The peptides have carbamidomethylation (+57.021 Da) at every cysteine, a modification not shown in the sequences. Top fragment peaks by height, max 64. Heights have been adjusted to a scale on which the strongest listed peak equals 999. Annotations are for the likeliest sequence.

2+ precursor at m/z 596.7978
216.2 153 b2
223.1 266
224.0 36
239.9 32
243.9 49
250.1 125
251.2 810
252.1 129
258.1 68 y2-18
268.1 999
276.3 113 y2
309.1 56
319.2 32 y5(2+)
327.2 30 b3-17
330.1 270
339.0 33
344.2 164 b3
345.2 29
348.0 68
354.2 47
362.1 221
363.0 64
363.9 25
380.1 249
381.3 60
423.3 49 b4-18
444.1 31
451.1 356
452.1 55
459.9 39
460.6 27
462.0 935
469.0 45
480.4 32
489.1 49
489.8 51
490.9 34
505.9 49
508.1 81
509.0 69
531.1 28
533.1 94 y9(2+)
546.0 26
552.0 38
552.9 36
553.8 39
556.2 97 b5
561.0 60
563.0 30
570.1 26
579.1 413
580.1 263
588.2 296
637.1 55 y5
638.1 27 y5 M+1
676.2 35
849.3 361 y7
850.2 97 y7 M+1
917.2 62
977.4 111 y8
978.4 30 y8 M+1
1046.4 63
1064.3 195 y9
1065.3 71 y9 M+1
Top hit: KSKPDMTEEK, confident, 99%
Mods: none
Formula: C49H85N13O19S
Monoisotopic mass: 1191.5805 Da
Mass error: +0.4 ppm
Intensity explained: 20%
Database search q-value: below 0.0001
Protein match: Putative NAD(P)H nitroreductase YfhC (yfhC, O31571)
Protein positions: 79-88
Measured neutral mass: 1191.581 Da

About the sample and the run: The sample was sourced from Bacillus subtilis subsp. subtilis NCIB 3610 = ATCC 6051 = DSM 10. The sample: strain: NCIB 3610; material: pellicle biofilm cells; time: 32 h. Digestion of the proteins employed trypsin. For these spectra the fragmentation method was HCD. The fragment scans are low resolution (about ±0.5 m/z).